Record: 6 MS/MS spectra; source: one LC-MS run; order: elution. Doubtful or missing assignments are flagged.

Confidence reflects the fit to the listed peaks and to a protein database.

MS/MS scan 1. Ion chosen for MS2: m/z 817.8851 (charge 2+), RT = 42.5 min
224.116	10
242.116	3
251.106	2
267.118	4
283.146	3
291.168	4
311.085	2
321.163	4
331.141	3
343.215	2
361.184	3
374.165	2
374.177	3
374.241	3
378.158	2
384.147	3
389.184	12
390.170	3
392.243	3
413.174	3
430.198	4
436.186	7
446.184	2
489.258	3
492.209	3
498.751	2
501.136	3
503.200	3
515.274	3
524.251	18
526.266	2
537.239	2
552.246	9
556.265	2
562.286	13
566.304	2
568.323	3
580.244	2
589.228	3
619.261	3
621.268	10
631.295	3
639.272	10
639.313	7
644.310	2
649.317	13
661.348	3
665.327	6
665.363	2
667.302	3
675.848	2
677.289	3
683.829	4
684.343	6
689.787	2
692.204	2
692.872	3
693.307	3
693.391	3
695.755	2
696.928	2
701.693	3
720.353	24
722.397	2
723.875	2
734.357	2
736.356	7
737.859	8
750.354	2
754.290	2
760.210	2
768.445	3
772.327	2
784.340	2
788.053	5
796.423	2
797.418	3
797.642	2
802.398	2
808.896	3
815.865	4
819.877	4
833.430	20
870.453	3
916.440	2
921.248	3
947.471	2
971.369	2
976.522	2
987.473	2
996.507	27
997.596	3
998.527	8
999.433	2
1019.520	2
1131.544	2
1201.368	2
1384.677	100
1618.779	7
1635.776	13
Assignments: no assignments
Likeliest peptide: no confident match

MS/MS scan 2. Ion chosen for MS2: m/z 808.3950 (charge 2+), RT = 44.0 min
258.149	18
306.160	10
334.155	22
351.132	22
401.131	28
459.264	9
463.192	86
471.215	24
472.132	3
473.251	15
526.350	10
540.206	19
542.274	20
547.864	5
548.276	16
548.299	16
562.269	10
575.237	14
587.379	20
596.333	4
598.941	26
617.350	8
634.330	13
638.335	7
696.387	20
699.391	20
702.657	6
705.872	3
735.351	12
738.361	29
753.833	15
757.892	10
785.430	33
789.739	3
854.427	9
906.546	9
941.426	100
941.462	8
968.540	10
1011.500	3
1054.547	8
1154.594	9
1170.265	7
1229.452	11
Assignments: no assignments
Likeliest peptide: unidentified

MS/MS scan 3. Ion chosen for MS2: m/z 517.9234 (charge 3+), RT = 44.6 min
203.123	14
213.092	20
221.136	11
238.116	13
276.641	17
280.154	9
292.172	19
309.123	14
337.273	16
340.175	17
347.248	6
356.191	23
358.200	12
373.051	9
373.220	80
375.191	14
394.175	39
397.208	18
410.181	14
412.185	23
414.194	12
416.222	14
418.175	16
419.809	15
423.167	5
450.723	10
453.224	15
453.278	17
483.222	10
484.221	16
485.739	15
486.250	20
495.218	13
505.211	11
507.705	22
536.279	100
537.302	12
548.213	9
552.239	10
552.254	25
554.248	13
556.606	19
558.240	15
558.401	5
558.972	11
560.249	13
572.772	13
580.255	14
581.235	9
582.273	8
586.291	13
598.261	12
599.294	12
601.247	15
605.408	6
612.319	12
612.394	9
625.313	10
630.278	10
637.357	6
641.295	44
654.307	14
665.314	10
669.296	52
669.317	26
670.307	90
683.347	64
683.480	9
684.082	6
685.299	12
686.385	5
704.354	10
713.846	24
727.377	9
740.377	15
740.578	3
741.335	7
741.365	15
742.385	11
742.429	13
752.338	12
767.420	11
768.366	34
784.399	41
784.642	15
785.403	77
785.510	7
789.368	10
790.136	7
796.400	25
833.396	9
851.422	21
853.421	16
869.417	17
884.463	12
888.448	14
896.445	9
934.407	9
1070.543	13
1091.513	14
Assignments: y4 = 536.279 | y3 = 373.220 | y5 = 683.347 | b6 = 669.296 | y6 = 784.399 | b4-H2O = 394.175 | b7 = 768.366 | b4 = 412.185 | y3-NH3 = 356.191 | b8 = 869.417 | a7 = 740.377 | b11-NH3^2 = 630.278 | b5 = 483.222
Likeliest peptide: ADKD(-18.01)AWVTFYPTR (45%); alternatively AD(-18.01)KDAWVTFYPTR (45%)

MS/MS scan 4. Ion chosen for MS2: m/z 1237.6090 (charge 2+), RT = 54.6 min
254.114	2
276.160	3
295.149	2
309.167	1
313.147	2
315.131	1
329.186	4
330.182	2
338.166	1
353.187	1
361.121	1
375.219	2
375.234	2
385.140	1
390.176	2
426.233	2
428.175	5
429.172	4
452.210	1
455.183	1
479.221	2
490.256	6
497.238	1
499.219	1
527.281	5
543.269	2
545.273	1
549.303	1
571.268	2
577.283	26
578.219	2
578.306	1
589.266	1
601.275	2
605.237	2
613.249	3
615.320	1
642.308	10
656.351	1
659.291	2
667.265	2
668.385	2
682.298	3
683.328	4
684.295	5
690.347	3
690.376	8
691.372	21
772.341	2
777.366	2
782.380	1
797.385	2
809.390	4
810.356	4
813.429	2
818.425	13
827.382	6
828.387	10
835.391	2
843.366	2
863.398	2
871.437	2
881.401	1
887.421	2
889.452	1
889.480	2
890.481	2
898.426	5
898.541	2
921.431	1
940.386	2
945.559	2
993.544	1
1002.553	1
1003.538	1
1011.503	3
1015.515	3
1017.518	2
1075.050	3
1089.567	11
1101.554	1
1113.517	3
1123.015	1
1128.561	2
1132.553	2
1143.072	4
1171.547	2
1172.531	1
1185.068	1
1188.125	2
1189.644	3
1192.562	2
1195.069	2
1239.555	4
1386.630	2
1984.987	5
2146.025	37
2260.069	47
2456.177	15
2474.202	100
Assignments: no assignments
Likeliest peptide: no confident match

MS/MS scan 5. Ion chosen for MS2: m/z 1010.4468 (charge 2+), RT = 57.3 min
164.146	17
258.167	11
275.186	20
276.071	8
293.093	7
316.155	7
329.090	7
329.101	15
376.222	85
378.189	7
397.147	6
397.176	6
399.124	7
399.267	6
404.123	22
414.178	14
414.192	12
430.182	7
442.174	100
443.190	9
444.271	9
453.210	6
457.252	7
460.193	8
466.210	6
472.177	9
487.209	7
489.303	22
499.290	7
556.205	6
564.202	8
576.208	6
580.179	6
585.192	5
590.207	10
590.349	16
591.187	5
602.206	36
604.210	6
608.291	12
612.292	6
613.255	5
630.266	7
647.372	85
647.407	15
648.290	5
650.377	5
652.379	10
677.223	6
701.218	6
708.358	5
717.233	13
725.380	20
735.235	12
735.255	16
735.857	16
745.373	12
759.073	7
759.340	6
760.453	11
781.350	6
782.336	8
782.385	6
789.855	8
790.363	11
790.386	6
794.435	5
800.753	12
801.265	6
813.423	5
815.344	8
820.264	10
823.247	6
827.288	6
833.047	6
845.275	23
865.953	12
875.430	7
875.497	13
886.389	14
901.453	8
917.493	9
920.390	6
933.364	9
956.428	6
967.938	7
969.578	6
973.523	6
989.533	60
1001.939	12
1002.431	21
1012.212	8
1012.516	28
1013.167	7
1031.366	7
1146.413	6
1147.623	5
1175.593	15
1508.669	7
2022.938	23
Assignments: b4 = 442.174 | y3 = 376.222 | y6 = 647.372 | y9 = 989.533 | b5 = 602.206 | b7 = 845.275 | y4 = 489.303 | int(C(+57.02)DQ) = 404.123 | y5 = 590.349 | y10 = 1175.593 | a4 = 414.178 | b6 = 717.233 | precursor-NH3^2 = 1001.939 | y7 = 760.453 | y13^2+i = 790.363 | y13^2 = 789.855 | b3 = 329.090 | b8 = 1031.366 | b9 = 1146.413 | b7-H2O = 827.288 | y13-NH3^2 = 781.350
Likeliest peptide: C(+57.02)Q(-17.03)GIC(+57.02)DQWDNLGTLTQK (70%); alternatively other (30%)

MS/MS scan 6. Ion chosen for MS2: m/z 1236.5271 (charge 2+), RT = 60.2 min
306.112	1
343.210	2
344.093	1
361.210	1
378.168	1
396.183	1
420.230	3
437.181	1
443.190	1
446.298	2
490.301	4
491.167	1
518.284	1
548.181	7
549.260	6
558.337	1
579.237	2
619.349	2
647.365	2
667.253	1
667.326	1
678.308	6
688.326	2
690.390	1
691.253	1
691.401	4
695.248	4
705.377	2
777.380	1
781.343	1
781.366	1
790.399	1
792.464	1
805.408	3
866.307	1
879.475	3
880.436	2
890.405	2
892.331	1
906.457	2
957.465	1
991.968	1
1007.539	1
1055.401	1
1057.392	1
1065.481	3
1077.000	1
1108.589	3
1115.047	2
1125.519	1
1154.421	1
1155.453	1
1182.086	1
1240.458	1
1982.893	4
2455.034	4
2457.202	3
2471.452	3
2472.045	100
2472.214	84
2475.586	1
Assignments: precursor = 2472.045 | b5 = 548.181 | y5 = 678.308 | y4 = 549.260 | b6 = 695.248 | y3 = 420.230 | b10-NH3 = 1155.453 | b4 = 491.167 | y6 = 777.380 | b3 = 344.093 | b8-H2O = 892.331 | a6 = 667.253 | b9-H2O = 1055.401
Likeliest peptide: C(+39.99)EAFGFNTYVVDGHDVEELC(+57.02)K (40%); alternatively other (60%)

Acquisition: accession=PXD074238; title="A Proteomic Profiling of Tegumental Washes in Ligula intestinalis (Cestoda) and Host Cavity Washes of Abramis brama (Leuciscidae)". The sample: extract: PBS wash with protease inhibitors. Digestion protease: trypsin. Run on timsTOF Pro.